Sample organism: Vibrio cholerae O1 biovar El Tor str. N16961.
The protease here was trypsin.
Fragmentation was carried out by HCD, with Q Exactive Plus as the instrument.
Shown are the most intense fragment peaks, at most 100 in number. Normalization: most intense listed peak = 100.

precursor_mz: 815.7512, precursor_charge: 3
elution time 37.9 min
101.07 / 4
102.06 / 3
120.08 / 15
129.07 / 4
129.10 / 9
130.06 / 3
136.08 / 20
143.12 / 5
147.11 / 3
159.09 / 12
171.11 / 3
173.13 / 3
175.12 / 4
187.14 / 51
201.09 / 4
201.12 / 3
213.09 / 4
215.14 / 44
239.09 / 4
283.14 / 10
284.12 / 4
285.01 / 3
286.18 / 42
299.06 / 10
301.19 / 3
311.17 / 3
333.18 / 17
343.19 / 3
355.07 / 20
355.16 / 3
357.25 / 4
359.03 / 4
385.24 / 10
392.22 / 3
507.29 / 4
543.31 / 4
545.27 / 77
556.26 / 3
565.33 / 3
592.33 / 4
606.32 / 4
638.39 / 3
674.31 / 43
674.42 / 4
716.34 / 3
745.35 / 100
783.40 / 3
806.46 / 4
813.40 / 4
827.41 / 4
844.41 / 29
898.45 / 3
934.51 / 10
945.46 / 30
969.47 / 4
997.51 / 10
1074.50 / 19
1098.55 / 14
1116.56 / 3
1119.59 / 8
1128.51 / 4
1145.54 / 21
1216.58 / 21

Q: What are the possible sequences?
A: TIAVGTITEETIAAETVAEPDSAR (near certain)

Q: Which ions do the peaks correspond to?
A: 102.06 = imm E, 143.12 = int. AV-CO, 171.11 = int. AV, 173.13 = int. TV-CO, 175.12 = y(1), 187.14 = a(2), 201.09 = int. AE, 201.12 = int. TV, 213.09 = int. PD, 215.14 = b(2), 286.18 = b(3), 333.18 = y(3), 357.25 = a(4), 385.24 = b(4), 543.31 = b(6), 545.27 = y(5), 638.39 = b(7)-H2O, 674.31 = y(6), 745.35 = y(7), 844.41 = y(8), 945.46 = y(9), 997.51 = b(10)-H2O, 1074.50 = y(10), 1128.51 = y(11)-NH3, 1145.54 = y(11), 1216.58 = y(12)